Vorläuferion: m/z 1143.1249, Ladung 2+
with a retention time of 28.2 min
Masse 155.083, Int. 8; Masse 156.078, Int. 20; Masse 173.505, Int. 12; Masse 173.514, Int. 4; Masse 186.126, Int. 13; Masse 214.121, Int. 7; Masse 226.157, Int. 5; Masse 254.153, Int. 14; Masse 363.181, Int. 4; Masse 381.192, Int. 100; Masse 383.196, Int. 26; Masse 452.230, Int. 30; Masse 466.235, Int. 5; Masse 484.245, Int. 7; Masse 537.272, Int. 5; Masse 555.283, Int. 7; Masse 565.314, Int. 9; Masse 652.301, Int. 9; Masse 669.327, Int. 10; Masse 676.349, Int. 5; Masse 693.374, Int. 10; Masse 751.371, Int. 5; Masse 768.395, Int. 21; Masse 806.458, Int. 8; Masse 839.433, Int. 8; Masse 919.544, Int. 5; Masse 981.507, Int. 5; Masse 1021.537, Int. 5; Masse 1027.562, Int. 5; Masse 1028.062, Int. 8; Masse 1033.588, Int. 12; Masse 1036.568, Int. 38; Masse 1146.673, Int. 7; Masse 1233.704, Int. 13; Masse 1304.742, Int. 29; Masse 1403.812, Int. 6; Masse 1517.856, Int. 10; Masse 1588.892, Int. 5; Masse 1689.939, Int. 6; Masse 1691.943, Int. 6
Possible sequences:
- NVPGVETANVASLNLLQLAPGAH 0.99
Modified residues: none | Elemental formula: C100H165N29O32 | Precursor error: +7.7 ppm | Explained intensity: 87% | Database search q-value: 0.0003 | Neutral mass: 2284.235 Da | Termini: one end was not made by the enzyme | Residues whose order the peaks leave open: N1-V2, P3-E6, P20-A22
Ion assignments: 155.083 = int PG, 156.078 = y1, 186.126 = a2, 214.121 = b2, 254.153 = int VPG, 363.181 = y4-H2O, 381.192 = y4, 383.196 = int PGVE, 452.230 = y5, 484.245 = int PGVET, 555.283 = int PGVETA, 565.314 = y6, 676.349 = y7-NH3, 693.374 = y7, 751.371 = b8-NH3, 768.395 = b8, 806.458 = y8, 919.544 = y9, 981.507 = b10, 1027.562 = y21-H2O++, 1028.062 = y21-NH3++, 1033.588 = y10, 1036.568 = y21++, 1146.673 = y11, 1233.704 = y12, 1304.742 = y13, 1403.812 = y14, 1517.856 = y15, 1588.892 = y16, 1689.939 = y17

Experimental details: The sample analysed here came from Saccharomyces cerevisiae. Experimental condition: method: nano C18 LC, Orbitrap Fusion DDA, label-free. Peptides were generated by digestion with trypsin. The spectra were recorded with HCD fragmentation.